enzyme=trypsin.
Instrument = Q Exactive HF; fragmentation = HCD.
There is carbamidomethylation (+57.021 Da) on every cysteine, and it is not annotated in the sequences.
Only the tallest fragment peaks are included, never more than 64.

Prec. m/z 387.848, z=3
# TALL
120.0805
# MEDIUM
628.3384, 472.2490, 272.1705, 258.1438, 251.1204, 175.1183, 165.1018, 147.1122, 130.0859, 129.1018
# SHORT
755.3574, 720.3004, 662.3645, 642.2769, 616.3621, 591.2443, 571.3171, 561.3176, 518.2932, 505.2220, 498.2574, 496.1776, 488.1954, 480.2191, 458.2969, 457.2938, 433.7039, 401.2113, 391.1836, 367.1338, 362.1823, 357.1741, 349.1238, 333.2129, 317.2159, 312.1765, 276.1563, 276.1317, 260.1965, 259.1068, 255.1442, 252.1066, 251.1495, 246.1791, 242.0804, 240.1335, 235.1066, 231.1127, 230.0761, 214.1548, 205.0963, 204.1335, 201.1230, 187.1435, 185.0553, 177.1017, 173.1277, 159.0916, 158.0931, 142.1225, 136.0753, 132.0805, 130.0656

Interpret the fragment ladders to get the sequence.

Precursor m/z = 387.848, charge = 3+, neutral mass = 1160.522 Da.

y series, reading in from the C-terminus, initial value water plus a proton (19.018):
y1 147.1122: +128.0944 = K
y2 276.1563: +129.0441 = E
y3 391.1836: +115.0273 = D
y4 505.2220: +114.0384 = N
y5 642.2769: +137.0549 = H
y6 755.3574: +113.0805 = L/I
Subtracting the last y ion from MH+: 406.17 = a gap of unknown composition

The steps fix <406.17>LHNDEK, where a mass stands for residues that they leave open. Mass does not tell L from I, so L stands for either.

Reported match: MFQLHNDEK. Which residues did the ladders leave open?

406.17: MFQ, 406.167 by calculation
Total: 1160.528 Da calculated, 1160.522 Da from the precursor.

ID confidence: firm
Labelled peaks: 120.0805 imm F, 129.1018 y1-H2O, 130.0656 y2-NH3++, 130.0859 y1-NH3, 147.1122 y1, 251.1204 a2, 258.1438 y2-H2O, 276.1563 y2, 367.1338 internal-HND, 391.1836 y3, 433.7039 y7-NH3++, 480.2191 internal-LHND, 488.1954 y4-NH3, 496.1776 internal-HNDE, 505.2220 y4, 642.2769 y5, 755.3574 y6